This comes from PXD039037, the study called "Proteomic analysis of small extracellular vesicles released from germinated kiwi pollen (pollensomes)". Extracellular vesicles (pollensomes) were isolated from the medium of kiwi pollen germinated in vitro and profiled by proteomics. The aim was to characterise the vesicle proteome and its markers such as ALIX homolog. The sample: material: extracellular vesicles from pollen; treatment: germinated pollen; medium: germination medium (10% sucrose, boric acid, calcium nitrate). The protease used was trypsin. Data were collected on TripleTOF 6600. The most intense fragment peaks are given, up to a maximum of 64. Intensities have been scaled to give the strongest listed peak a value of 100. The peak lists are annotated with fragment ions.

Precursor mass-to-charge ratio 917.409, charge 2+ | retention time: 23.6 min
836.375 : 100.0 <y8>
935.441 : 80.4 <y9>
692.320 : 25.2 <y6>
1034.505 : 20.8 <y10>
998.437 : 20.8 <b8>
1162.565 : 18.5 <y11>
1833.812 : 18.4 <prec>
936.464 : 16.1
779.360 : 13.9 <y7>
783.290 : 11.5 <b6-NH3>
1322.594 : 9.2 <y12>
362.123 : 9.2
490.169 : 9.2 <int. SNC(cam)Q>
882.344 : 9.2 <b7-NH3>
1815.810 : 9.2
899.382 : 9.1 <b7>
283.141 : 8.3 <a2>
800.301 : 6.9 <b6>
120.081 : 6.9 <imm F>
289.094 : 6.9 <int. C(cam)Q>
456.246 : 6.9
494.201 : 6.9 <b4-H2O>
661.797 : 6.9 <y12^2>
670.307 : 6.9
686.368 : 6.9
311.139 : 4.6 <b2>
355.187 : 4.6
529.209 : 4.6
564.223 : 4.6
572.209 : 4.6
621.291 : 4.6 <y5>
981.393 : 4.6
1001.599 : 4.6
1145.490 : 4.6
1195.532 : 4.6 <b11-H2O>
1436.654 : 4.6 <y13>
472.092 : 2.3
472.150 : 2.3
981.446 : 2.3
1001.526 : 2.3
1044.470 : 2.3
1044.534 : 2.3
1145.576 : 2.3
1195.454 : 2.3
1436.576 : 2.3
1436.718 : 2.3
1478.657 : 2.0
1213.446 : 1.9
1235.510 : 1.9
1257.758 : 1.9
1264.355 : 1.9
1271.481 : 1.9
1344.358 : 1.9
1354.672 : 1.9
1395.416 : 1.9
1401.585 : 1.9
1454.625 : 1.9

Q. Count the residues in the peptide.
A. 16 residues.

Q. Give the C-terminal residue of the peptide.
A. R, arginine.

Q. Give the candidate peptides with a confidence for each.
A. FYSNC(cam)QVVGSAEETSR [99%]

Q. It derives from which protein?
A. arginine--tRNA ligase (CEY00_Acc13051, A0A2R6QUZ5), residues 545 to 560 (not unique: other genes encoding it, 1).

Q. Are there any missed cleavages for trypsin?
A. No, none.

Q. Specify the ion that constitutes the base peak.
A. Assignment for m/z 836.375: y8, i.e. the last 8 residues (GSAEETSR), charge 1+.

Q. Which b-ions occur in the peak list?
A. b2, b6, b7 and b8.